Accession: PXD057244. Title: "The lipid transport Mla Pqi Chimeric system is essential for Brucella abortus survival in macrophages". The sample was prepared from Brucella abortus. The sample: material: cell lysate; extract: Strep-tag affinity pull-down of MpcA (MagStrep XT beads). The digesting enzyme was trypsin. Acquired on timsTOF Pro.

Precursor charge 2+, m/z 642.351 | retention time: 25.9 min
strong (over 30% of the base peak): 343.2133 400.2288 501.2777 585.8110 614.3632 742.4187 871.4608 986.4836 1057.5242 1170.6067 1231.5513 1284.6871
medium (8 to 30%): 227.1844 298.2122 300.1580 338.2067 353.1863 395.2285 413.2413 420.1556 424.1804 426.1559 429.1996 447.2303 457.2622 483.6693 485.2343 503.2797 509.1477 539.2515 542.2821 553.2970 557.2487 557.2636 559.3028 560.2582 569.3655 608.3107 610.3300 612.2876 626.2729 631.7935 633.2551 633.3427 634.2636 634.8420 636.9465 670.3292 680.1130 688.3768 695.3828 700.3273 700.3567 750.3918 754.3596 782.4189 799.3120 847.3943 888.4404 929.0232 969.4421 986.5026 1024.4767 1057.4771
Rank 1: ILADEQLTGPAR
Confidence: confident
PTMs: none
Backbone bonds with an ion: 9 of 11
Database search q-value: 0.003
Source protein: ATP-dependent helicase (BruAb1_1754, Q57BB2)
Peptide ends: one end was not made by the enzyme
Assignments: 343.2133 -> y3; 400.2288 -> y4; 501.2777 -> y5; 614.3632 -> y6; 742.4187 -> y7; 871.4608 -> y8; 986.4836 -> y9; 1057.5242 -> y10; 1170.6067 -> y11; 585.8110 -> y11++; 298.2122 -> b3; 413.2413 -> b4; 542.2821 -> b5; 485.2343 -> y9-NH3++; 395.2285 -> b4-H2O; 633.3427 -> p-H2O++; 429.1996 -> int. LADE